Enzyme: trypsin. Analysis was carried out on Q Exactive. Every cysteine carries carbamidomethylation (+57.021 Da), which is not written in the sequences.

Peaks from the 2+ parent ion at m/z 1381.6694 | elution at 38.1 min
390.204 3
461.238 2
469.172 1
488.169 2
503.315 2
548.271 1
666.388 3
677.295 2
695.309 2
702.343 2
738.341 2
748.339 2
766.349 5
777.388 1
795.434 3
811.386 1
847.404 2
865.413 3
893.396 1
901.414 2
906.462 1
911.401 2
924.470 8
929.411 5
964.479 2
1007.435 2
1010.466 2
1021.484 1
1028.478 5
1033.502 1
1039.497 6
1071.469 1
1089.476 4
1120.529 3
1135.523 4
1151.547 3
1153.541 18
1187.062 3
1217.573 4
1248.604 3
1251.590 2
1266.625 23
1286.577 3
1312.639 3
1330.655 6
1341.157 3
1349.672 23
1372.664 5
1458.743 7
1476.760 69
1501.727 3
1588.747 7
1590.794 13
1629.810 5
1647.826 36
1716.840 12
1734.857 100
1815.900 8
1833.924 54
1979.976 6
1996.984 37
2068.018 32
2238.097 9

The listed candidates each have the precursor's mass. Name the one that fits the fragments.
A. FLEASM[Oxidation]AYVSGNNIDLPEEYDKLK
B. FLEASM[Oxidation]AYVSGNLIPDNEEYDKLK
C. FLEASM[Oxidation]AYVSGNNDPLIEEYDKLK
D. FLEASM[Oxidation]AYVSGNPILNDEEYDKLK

D
Matched b and y ions: 22 for A, 23 for B, 22 for C and 25 for D.

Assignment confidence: 0.99
Ion assignments: b3+ 390.20; b4+ 461.24; y4+ 503.32; b5+ 548.27; y5+ 666.39; b6-H2O+ 677.30; b6+ 695.31; b7-CH4SO+ 702.34; b7-H2O+ 748.34; b7+ 766.35; y6+ 795.43; b8-CH4SO+ 865.41; a8+ 901.41; y7-H2O+ 906.46; b8-H2O+ 911.40; y7+ 924.47; b8+ 929.41; b9-CH4SO+ 964.48; b9-H2O+ 1010.47; y8-H2O+ 1021.48; b9+ 1028.48; y8+ 1039.50; y9-H2O+ 1135.52; y20++ 1151.55; y9+ 1153.54; y21++ 1187.06; y10-H2O+ 1248.60; y22++ 1251.59; y10+ 1266.63; b12+ 1286.58; precursor-CH4SO++ 1349.67; precursor-H2O++ 1372.66; y12-H2O+ 1458.74; y12+ 1476.76; y13+ 1590.79; y14-H2O+ 1629.81; y14+ 1647.83; y15-H2O+ 1716.84; y15+ 1734.86; y16-H2O+ 1815.90; y16+ 1833.92; y17-NH3+ 1979.98; y17+ 1996.98; y18+ 2068.02; y20-CH4SO+ 2238.10